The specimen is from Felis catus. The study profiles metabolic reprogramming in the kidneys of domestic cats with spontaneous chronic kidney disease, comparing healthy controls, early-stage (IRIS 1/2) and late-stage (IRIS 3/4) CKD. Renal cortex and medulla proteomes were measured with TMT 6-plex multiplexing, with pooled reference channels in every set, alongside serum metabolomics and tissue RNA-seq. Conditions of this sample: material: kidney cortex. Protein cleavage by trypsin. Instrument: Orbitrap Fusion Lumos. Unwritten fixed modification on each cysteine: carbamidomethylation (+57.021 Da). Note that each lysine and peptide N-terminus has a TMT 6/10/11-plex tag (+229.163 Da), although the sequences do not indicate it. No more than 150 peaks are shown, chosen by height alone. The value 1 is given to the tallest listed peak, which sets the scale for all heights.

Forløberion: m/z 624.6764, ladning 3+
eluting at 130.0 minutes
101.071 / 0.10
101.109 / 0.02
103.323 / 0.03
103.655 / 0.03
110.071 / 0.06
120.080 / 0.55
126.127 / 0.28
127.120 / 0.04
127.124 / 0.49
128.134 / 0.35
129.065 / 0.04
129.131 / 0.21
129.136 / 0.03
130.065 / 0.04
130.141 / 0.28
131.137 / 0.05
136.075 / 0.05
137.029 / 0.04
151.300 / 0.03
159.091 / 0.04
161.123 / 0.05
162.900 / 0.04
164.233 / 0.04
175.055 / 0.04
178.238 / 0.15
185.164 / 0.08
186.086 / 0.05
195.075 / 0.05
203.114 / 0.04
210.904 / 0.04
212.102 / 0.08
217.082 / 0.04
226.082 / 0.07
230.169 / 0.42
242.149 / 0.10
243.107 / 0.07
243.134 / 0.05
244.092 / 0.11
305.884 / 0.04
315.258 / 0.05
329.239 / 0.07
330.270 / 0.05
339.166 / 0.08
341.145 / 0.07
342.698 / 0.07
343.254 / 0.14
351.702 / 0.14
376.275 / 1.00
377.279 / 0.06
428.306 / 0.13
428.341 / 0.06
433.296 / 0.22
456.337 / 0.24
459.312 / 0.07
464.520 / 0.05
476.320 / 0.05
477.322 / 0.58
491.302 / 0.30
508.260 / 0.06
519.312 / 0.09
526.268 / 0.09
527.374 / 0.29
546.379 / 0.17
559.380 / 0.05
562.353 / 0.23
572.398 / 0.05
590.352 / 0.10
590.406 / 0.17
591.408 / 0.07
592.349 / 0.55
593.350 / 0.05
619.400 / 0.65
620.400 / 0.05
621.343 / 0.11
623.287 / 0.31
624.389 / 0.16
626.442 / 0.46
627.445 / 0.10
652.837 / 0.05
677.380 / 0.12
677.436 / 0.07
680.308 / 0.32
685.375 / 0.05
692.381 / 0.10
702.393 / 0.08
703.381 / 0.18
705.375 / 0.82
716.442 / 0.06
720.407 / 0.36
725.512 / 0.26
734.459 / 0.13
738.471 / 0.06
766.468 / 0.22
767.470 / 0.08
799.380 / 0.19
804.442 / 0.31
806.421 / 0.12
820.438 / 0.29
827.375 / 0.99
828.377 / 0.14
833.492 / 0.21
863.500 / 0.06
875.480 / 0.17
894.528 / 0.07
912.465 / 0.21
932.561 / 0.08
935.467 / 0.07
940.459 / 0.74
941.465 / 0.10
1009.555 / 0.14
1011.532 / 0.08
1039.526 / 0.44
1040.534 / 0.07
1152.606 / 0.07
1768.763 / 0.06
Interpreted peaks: 376.28 is y1, 491.30 is y2, 592.35 is y3, 720.41 is y4, 833.49 is y5, 932.56 is y6, 508.26 is b2, 680.31 is b4, 827.38 is b5, 940.46 is b6, 1039.53 is b7, 1152.61 is b8, 702.39 is y4-18, 703.38 is y4-17, 351.70 is y4-18^2, 799.38 is a5, 912.47 is a6, 1011.53 is a7, 101.07 is imm. Q, 120.08 is imm. F, 136.08 is imm. Y, 230.17 is whole tag, 126.13 is reporter ion, 127.12 is reporter ion, 127.12 is reporter ion, 128.13 is reporter ion, 129.13 is reporter ion, 129.14 is reporter ion, 130.14 is reporter ion, 131.14 is reporter ion, 377.28 is y1 iso1, 593.35 is y3 iso1, 828.38 is b5 iso1, 941.47 is b6 iso1, 1040.53 is b7 iso1
Likeliest peptide: YDN(deam)GFIVIQTDK (prob. 98%)
Mods: deamidation on N3
Elemental formula: C80[13C]8H136N16[15N]2O26
Calculated monoisotopic mass: 1871.0082 Da
Mass error: -0.5 ppm
Source protein: Anaphylatoxin-like domain-containing protein (A0ABI7X0R5)
Location: 157-168
Observed mass: 1871.007 Da
Order not shown by the fragments: Y1-D2, N3-G4